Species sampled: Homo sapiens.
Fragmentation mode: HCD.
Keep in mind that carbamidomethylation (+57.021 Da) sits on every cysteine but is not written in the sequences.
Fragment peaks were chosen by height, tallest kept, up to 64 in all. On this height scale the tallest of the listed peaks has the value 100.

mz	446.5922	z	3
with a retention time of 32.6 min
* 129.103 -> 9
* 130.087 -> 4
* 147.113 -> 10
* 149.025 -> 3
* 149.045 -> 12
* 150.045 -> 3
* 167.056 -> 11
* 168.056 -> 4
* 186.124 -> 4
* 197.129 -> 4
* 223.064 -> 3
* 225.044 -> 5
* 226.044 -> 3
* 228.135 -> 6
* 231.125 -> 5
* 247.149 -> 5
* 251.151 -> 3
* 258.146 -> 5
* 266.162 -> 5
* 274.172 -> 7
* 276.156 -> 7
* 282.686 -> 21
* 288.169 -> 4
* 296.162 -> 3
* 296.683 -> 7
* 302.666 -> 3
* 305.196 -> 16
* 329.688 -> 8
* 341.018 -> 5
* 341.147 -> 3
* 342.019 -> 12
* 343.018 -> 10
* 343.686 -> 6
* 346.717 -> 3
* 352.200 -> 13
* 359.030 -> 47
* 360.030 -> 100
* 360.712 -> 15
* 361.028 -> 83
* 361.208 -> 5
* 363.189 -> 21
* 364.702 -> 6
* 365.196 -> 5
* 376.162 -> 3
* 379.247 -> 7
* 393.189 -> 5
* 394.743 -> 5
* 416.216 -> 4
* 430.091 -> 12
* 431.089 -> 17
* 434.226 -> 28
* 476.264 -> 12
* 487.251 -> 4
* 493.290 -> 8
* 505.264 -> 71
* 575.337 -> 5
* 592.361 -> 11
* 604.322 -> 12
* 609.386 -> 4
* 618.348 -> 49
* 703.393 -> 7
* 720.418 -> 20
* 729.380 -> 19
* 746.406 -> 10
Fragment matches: 147.113 is y1 +K | 276.156 is y2 +E | 363.189 is y3 +S | 434.226 is y4 +A | 505.264 is y5 +A | 618.348 is y6 +I | 746.406 is y7 +Q | 266.162 is b2 +KH | 379.247 is b3 +L | 493.290 is b4 +N | 247.149 is b4++ | 592.361 is b5 +V | 296.683 is b5++ | 720.418 is b6 +Q | 360.712 is b6++ | 129.103 is y1-H2O | 130.087 is y1-NH3 | 258.146 is y2-H2O | 416.216 is y4-H2O | 487.251 is y5-H2O | 729.380 is y7-NH3 | 364.702 is y7-H2O++ | 365.196 is y7-NH3++ | 476.264 is b4-NH3 | 575.337 is b5-NH3 | 288.169 is b5-NH3++ | 703.393 is b6-NH3 | 352.200 is b6-NH3++ | 228.135 is LN internal | 251.151 is HL internal
Peptide: KHLNVQIAASEK (99%)
Modified residues: none
Molecular formula: C58H100N18O18
Monoisotopic mass: 1336.7463 Da
Precursor mass error: +6.3 ppm
Matched intensity: 46%
Organism: Homo sapiens
Residues whose order the peaks leave open: K1-H2